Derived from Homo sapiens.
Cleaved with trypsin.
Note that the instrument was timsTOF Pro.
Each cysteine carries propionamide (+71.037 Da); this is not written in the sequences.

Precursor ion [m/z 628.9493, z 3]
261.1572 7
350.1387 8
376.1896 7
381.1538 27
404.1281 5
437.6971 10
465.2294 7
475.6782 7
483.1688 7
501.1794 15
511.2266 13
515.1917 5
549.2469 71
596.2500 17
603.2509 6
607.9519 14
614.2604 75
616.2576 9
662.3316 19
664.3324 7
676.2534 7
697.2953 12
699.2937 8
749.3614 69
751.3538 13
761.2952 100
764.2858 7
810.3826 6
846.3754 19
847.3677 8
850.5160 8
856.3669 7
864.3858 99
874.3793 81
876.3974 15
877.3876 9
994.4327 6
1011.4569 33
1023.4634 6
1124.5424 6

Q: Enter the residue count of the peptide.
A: A total of 15 residues.

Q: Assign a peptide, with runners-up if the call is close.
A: M[Oxidation]HESLM[Oxidation]LFDSICNNK 0.99

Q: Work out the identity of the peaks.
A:
y2	261.1572
int. LFD	376.1896
b6(2+)	381.1538
b7(2+)	437.6971
b4-18	483.1688
b4	501.1794
b8(2+)	511.2266
y4	549.2469
b5-18	596.2500
b10-18(2+)	603.2509
b5	614.2604
y5	662.3316
b6-64	697.2953
y6	749.3614
b6	761.2952
b7-64	810.3826
y7-18	846.3754
y7-17	847.3677
b7-18	856.3669
y7	864.3858
b7	874.3793
y8-17	994.4327
y8	1011.4569
y9	1124.5424